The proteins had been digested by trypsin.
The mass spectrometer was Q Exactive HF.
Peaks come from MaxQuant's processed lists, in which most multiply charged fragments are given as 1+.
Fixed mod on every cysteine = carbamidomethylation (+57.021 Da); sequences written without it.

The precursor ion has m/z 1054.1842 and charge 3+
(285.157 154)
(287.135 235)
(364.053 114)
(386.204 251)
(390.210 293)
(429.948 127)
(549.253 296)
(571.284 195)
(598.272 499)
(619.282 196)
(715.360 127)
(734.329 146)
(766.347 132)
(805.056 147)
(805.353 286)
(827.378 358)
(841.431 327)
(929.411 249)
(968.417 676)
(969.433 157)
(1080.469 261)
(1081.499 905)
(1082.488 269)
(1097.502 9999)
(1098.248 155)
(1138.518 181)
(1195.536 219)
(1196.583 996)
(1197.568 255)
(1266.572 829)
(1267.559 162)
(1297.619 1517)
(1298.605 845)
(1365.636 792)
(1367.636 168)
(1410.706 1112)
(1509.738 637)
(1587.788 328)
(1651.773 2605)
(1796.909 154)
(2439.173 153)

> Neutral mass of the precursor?
M = (m/z − 1.00728) × 3 = 3159.531 Da.

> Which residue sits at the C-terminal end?
Arginine, R.

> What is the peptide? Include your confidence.
#1 M[+15.9949]RETAEAYLGGAVTNAVITVPAYFNDSQR (near certain, 99%)

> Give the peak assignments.
285.157: internal-NAV, 287.135: internal-TNA, 386.204: internal-AVTN, 390.210: y3, 549.253: y9(2+), 598.272: b11(2+), 619.282: y5, 766.347: y6, 805.353: b7, 929.411: y7, 968.417: b8, 1080.469: y9-NH3, 1081.499: b9, 1097.502: y9, 1138.518: b10, 1195.536: b11, 1196.583: y10, 1266.572: b12, 1297.619: y11, 1365.636: b13, 1410.706: y12, 1651.773: b16